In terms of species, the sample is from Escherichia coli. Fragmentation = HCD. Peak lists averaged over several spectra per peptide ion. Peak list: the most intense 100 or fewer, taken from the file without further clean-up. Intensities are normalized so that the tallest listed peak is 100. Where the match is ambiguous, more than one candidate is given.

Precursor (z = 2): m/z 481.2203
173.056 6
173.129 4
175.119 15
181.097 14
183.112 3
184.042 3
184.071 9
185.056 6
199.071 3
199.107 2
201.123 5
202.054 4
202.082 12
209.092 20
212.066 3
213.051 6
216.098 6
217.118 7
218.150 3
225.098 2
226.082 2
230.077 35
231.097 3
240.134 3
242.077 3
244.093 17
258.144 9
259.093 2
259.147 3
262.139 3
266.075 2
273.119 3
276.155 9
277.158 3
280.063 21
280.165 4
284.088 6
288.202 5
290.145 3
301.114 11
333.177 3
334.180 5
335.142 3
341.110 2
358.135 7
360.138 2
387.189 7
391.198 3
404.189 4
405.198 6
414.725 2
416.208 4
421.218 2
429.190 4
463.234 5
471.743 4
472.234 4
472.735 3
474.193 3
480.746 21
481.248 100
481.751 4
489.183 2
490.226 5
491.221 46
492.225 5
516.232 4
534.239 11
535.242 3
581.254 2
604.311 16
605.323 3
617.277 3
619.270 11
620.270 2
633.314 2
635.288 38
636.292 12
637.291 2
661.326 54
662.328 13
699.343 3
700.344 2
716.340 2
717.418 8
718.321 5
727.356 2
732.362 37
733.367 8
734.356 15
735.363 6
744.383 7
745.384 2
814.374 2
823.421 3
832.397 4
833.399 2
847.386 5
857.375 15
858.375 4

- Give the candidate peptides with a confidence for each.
    NDAGISNDR (confident)

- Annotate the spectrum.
  int. IS-CO 173.129
y1+ 175.119
int. IS-H2O 183.112
int. IS 201.123
a2+ 202.082
b2-H2O+ 212.066
b2-NH3+ 213.051
b2+ 230.077
int. GIS-H2O 240.134
int. DAG 244.093
int. GIS 258.144
int. GIS M+1 259.147
a3+ 273.119
b3-NH3+ 284.088
y2+ 290.145
b3+ 301.114
b4-NH3+ 341.110
b4+ 358.135
y3+ 404.189
y4-NH3+ 474.193
y4+ 491.221
y4+ M+1 492.225
y6+ 661.326
y6+ M+1 662.328
y7+ 732.362
y7+ M+1 733.367
y8+ 847.386

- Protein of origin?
  Transaldolase B (talB, P0A870), residues 120 to 128.

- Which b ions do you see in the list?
  b2, b3 and b4.

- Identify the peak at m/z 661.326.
  m/z 661.326 = y6+; the last 6 residues (GISNDR), charge 1+.